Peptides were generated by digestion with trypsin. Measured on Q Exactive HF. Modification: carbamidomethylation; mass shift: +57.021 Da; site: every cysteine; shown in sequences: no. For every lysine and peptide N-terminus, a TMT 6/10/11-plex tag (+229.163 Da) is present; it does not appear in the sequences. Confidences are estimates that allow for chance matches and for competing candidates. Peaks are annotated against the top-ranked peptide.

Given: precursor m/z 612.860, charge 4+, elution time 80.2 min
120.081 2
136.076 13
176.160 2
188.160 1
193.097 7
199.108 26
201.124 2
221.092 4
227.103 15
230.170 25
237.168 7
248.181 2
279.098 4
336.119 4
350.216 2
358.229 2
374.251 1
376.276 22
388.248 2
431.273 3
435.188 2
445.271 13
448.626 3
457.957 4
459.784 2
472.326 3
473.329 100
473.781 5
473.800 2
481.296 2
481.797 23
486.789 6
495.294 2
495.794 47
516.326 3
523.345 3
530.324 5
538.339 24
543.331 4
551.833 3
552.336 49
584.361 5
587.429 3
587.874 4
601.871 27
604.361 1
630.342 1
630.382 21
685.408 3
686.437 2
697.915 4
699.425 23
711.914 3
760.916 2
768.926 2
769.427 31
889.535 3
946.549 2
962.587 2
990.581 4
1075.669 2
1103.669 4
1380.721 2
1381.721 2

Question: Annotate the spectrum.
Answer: y1 (376.276), y2 (473.329), y2++ (237.168), y4 (699.425), y4++ (350.216), b1 (587.429), b3++ (388.248), b4 (889.535), b4++ (445.271), b5 (990.581), b5++ (495.794), b6 (1103.669), b6++ (552.336), b7++ (601.871), b8++ (630.382), b9++ (711.914), b10++ (769.427), y3-H2O (584.361), b5-H2O++ (486.789), b6-H2O++ (543.331), b10-NH3++ (760.916), a5 (962.587), a6 (1075.669), int(GY-CO) (193.097), int(PE-CO) (199.108), int(GY) (221.092), int(PE) (227.103), int(YD) (279.098), int(GYD) (336.119), int(VGYD) (435.188), Y immonium (136.076), cleaved tag (230.170)

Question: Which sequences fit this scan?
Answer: KGMNTLVGYDLVPEPK (near certain)

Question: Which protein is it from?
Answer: Cytochrome c oxidase subunit 5A, mitochondrial (Cox5a, P12787), residues 68 to 83.

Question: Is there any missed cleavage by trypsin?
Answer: No cut occurred after K1, so the count is 1.

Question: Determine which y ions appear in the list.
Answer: y1, y2 and y4.